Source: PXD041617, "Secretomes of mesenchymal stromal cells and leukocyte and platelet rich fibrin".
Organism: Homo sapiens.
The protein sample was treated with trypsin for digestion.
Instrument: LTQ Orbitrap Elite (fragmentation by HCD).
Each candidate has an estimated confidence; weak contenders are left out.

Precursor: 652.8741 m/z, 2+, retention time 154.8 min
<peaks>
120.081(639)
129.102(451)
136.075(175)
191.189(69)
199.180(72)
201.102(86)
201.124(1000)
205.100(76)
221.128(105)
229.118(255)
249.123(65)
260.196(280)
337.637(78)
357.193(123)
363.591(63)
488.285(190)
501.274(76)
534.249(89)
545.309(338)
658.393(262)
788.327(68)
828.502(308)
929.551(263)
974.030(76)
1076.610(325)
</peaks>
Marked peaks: 260.196: y2 +KI, 488.285: y4 +PM, 545.309: y5 +G, 658.393: y6 +I, 828.502: y8 +GL, 929.551: y9 +T, 1076.610: y10 +F, 229.118: b2 +DI, 534.249: b5 +FTG, 201.124: a2, 221.128: internal FT-CO, 249.123: internal FT, 357.193: internal PMK, 120.081: imm. F
ID: DIFTGLIGPMKI (fairly confident)
Calculated mass: 1303.7210 Da
Matched intensity: 77%
Bond coverage: 8 of 11
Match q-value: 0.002
From protein: Ceruloplasmin (CP, P00450)
Termini: one end was not made by the enzyme
Order taken from the database: D1-I2, P9-M10, K11-I12